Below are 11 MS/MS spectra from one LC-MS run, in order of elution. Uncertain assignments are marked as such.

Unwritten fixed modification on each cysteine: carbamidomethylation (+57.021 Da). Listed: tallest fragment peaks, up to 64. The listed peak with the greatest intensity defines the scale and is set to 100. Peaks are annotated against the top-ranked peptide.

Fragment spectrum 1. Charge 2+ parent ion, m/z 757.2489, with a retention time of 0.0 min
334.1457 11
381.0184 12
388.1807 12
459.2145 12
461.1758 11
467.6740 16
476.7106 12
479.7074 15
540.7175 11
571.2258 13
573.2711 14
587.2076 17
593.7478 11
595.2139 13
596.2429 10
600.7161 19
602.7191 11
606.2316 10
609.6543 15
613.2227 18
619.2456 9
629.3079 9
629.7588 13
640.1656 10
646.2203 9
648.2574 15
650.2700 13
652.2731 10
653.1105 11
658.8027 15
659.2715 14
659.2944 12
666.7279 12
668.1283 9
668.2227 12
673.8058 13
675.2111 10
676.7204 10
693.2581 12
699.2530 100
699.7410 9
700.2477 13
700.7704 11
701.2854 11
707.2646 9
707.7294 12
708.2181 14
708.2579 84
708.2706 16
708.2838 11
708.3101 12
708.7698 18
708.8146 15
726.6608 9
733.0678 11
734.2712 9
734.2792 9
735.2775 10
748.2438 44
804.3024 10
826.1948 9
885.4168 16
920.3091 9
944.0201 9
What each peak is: b4+ 388.18, b5+ 459.21, y5-H2O+ 595.21, y5+ 613.22, b6+ 619.25, prec-H3PO4++ 708.26, b7+ 734.28, prec-H2O++ 748.24
Ranked matches:
1) KSDGACDS[+79.9663]PSS[+79.9663]DK | 65%
2) KSDGACDS[+79.9663]PS[+79.9663]SDK | 20%
Same sequence; the site is what is uncertain.
Protein: Tyrosine-protein kinase BAZ1B (BAZ1B, Q9UIG0)

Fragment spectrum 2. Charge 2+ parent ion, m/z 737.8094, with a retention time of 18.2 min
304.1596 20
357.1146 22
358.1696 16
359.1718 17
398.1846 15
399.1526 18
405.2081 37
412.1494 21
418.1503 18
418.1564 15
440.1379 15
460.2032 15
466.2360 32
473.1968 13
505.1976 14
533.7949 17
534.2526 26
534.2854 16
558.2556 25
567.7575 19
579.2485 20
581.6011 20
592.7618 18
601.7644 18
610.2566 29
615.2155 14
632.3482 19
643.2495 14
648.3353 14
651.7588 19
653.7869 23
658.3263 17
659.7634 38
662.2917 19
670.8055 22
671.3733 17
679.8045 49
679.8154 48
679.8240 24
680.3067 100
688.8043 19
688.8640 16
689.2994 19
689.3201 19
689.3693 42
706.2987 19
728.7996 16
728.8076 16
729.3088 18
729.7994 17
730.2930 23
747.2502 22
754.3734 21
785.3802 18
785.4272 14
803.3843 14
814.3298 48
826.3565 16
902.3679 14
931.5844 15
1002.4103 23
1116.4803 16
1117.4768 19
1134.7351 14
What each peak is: y2+ 304.16, b4+ 358.17, y6-NH3++ 399.15, y3+ 405.21, internal SNDT 418.16, b5+ 473.20, y4+ 534.25, y11++ 659.76, prec-H2O++ 728.80, b8-H3PO4+ 730.29, y7-H3PO4+ 803.38, y6+ 814.33, y8+ 1002.41
Ranked matches:
1) GVSNDTSS[+79.9663]LETER | 80%
2) GVSNDTS[+79.9663]SLETER | 15%
Same sequence; the site is what is uncertain.
Protein: Histone-lysine N-methyltransferase EHMT2 (EHMT2, Q96KQ7)

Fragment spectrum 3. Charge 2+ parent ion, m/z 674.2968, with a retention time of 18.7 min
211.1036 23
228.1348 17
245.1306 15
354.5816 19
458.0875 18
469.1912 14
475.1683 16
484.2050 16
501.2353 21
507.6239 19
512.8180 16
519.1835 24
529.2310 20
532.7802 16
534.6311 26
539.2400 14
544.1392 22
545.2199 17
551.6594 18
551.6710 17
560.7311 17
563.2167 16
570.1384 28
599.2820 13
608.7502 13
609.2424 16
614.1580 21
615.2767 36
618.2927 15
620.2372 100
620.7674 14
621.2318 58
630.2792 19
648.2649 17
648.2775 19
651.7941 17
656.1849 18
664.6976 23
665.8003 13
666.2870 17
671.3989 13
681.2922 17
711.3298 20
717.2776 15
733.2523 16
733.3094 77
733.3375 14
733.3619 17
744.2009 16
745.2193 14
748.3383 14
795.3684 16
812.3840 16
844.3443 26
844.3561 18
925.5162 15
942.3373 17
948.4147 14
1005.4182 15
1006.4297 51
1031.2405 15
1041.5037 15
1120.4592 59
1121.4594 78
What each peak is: b2-NH3+ 211.10, b2+ 228.13, y3+ 519.18, y9++ 560.73, y10-H2O++ 608.75, y10-NH3++ 609.24, b6+ 615.28, y4+ 620.24, b7-NH3+ 711.33, y5+ 733.31, b8-NH3+ 812.38, y6-NH3+ 844.34, y7+ 948.41, y8+ 1005.42, y9+ 1120.46, y9+ isotope 1121.46
Ranked matches:
1) LNDGSQITY[+79.9663]EK | 99%
Formula: C54H87N14O24P; Theoretical neutral mass: 1346.5755 Da; Share of listed intensity explained: 38%; Protein: Apoptosis-inducing factor 1, mitochondrial (AIFM1, O95831)

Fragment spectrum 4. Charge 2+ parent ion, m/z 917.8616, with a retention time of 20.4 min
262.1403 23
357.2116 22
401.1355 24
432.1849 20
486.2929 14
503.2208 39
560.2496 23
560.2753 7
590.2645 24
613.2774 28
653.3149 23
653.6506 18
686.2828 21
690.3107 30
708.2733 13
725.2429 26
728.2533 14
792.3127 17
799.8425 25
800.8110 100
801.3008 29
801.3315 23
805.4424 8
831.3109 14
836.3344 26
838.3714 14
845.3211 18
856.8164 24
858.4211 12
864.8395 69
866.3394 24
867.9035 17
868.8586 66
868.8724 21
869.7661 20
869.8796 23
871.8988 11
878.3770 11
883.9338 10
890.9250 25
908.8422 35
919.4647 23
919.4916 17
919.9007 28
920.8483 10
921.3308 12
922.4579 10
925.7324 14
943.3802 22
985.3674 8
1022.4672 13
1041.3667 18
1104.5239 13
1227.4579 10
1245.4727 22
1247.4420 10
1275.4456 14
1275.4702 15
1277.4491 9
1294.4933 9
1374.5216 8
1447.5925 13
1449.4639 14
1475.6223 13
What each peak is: y4+ 560.25, y12++ 800.81, y13++ 836.33, prec-H3PO4++ 868.87, y9-H2O+ 1227.46, y9+ 1245.47, b10+ 1275.47, y10+ 1374.52
Ranked matches:
1) YAPEEGNRY[+79.9663]DGIY[+79.9663]K | 90%
Formula: C75H109N19O31P2; Theoretical neutral mass: 1833.7012 Da; Share of listed intensity explained: 17%; Protein: E3 ubiquitin-protein ligase UHRF2 (UHRF2, Q96PU4)

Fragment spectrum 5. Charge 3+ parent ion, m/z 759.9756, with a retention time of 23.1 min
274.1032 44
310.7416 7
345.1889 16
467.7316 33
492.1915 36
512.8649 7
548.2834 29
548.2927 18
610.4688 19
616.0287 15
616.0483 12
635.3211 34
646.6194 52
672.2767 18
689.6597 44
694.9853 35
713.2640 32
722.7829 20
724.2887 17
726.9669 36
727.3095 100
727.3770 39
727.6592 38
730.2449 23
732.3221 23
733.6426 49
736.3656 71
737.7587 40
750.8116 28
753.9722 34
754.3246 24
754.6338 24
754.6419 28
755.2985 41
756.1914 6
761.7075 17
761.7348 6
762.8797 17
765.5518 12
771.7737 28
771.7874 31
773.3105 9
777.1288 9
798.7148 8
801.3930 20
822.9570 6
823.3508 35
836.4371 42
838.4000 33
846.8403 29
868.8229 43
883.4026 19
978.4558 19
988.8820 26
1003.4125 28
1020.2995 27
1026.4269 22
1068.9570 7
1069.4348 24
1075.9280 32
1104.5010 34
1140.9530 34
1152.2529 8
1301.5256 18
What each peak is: y4+ 548.28, y5+ 635.32, y11++ 672.28, b14-H3PO4++ 722.78, prec-H3PO4+++ 727.31, y6+ 736.37, prec-H2O+++ 753.97, b14++ 771.77, b15-H3PO4++ 773.31, y19-H3PO4++ 1026.43
Ranked matches:
1) KSEAGHASS[+79.9663]PDS[+79.9663]EVTSLCQK | 50%
2) KSEAGHAS[+79.9663]SPDS[+79.9663]EVTSLCQK | 15%
3) KS[+79.9663]EAGHASSPDS[+79.9663]EVTSLCQK | 10%
4) KSEAGHAS[+79.9663]S[+79.9663]PDSEVTSLCQK | 5%
Same sequence; the site is what is uncertain.
Protein: Zinc finger CCHC domain-containing protein 8 (ZCCHC8, Q6NZY4)

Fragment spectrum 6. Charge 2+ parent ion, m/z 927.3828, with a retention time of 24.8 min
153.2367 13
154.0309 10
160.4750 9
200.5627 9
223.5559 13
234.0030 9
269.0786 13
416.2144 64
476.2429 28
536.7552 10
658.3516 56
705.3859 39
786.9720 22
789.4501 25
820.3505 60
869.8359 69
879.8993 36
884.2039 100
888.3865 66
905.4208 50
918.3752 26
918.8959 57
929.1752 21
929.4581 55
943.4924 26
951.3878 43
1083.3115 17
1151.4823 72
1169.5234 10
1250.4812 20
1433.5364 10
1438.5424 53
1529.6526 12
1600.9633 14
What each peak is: b4+ 416.21, y4+ 476.24, b8-NH3+ 888.39, b8+ 905.42, prec-H2O++ 918.38, y11+ 1438.54
Ranked matches:
1) SQTVECTVTY[+79.9663]ESDVR | 55%

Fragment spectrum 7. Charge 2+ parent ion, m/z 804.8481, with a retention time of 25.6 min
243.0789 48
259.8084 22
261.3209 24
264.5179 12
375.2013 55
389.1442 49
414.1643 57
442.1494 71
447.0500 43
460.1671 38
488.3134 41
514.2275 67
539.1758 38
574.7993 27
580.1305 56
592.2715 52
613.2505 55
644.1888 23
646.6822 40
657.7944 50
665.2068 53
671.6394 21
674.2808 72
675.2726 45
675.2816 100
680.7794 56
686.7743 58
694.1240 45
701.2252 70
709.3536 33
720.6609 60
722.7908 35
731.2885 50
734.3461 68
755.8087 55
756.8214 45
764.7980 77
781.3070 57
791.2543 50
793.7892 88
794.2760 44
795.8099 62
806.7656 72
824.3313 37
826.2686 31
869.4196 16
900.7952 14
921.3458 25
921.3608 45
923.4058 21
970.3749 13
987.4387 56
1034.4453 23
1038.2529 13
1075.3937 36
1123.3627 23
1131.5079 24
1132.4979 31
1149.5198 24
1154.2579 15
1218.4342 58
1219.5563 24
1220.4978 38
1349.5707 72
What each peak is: b3+ 389.14, y4+ 488.31, y9-H2O+ 1131.51, y9-NH3+ 1132.50, y9+ 1149.52, y11+ 1349.57
Ranked matches:
1) VCEATY[+79.9663]DTTLVEK | 80%
2) VCEAT[+79.9663]YDTTLVEK | 5%
Same sequence; the site is what is uncertain.
Protein: Protein tyrosine phosphatase type IVA 1 (PTP4A1, Q93096)

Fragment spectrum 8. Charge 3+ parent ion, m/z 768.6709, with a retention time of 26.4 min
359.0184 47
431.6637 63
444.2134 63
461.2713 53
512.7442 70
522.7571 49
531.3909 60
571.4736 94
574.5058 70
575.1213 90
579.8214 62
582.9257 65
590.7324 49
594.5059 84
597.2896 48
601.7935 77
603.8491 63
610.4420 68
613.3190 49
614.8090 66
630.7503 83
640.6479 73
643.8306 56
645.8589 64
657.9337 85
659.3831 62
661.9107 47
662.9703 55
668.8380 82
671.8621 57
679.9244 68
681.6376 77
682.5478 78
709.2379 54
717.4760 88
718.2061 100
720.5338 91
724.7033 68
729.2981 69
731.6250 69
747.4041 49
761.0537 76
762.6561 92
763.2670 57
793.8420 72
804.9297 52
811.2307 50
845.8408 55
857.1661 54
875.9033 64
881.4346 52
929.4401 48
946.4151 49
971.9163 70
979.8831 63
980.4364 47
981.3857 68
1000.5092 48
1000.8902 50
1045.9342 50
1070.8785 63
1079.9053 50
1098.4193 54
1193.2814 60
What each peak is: y4+ 461.27, y9++ 522.76, b9++ 630.75, prec-H2O+++ 762.66, y14++ 875.90, y8+ 881.43
Ranked matches:
1) S[+79.9663]KEEYQQTWYHEGPNSLK | 30%
2) SKEEY[+79.9663]QQTWYHEGPNSLK | 15%
3) SKEEYQQTWY[+79.9663]HEGPNSLK | 10%
Same sequence; the site is what is uncertain.

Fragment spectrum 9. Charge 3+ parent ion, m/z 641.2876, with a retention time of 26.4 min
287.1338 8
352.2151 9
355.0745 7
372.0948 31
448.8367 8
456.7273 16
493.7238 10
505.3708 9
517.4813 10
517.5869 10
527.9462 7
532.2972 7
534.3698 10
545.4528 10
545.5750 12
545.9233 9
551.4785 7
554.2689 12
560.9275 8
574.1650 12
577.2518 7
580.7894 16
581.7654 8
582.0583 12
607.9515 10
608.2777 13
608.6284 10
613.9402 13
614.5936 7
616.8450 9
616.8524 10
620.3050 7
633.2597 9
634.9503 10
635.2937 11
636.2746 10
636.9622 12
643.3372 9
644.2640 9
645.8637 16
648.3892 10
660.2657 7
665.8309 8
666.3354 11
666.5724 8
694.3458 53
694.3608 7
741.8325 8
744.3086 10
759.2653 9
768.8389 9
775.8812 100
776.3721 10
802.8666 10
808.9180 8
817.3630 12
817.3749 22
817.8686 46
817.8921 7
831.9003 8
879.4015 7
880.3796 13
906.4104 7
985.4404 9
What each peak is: b2-NH3+ 355.07, b2+ 372.09, y14+++ 517.59, b4-H2O+ 574.17, y10++ 580.79, prec-H3PO4+++ 608.63, y12-H3PO4++ 616.85, y6-H3PO4+ 648.39, y12++ 665.83, y12++ isotope 666.34, y13++ 694.35, y14++ 775.88
Ranked matches:
1) Y[+79.9663]QYGGLNSGRPVT[+79.9663]PPR | 90%
Formula: C78H122N24O29P2; Theoretical neutral mass: 1920.8285 Da; Share of listed intensity explained: 34%; Protein: Serine/threonine-protein phosphatase PP1-beta catalytic subunit (PPP1CB, P62140)

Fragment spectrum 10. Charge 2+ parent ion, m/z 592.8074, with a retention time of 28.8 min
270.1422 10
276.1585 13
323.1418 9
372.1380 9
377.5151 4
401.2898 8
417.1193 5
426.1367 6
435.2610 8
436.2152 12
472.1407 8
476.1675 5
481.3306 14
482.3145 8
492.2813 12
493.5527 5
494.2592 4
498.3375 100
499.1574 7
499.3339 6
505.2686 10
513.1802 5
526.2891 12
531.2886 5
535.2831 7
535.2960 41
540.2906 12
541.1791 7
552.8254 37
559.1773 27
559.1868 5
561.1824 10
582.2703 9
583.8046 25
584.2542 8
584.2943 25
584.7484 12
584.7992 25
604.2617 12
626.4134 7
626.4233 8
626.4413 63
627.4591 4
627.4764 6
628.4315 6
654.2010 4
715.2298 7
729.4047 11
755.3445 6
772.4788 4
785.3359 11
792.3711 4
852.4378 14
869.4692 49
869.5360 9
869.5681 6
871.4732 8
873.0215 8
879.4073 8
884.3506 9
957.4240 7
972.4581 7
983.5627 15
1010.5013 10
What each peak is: y3+ 401.29, y4+ 498.34, y8-H2O++ 526.29, y8++ 535.30, b4+ 559.18, internal LY[+79.9663]KP 582.27, prec-H2O++ 583.80, prec-NH3++ 584.29, prec-NH3++ isotope 584.80, y5+ 626.44, y6-NH3+ 852.44, y6+ 869.47, b7-H2O+ 879.41, b8+ 1010.50
Ranked matches:
1) DSLY[+79.9663]KPILR | 99%
Formula: C51H86N13O17P; Theoretical neutral mass: 1183.6002 Da; Share of listed intensity explained: 50%; Protein: Ribosome biogenesis protein BMS1 homolog (BMS1, Q14692)

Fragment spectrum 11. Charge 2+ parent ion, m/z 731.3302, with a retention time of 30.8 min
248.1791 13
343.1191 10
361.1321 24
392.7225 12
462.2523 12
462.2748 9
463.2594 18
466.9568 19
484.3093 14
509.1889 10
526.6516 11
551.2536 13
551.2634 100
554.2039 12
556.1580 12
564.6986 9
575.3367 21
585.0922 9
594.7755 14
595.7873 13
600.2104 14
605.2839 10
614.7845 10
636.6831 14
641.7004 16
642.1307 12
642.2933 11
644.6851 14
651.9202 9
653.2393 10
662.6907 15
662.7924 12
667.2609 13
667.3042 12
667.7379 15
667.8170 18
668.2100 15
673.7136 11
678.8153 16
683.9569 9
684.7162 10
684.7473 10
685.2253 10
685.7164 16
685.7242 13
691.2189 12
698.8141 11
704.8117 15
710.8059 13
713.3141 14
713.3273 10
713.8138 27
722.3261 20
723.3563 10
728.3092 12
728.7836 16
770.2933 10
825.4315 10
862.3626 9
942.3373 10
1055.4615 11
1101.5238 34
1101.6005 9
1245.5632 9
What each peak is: b4-H2O+ 343.12, b4+ 361.13, y4+ 462.25, y9++ 551.26, y5+ 575.34, y10++ 594.78, prec-H2O++ 722.33, y9+ 1101.52, y11+ 1245.56
Ranked matches:
1) ESGSPY[+79.9663]SVLVDTK | 90%
Formula: C60H97N14O26P; Theoretical neutral mass: 1460.6436 Da; Share of listed intensity explained: 26%; Protein: Zinc finger protein 652 (ZNF652, Q9Y2D9)

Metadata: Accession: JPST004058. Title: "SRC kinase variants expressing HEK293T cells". The sample was obtained from Homo sapiens. The sample: strain: HEK293T; material: cell lysate; extract: TiO2 phosphopeptide enrichment. The digest was prepared with trypsin.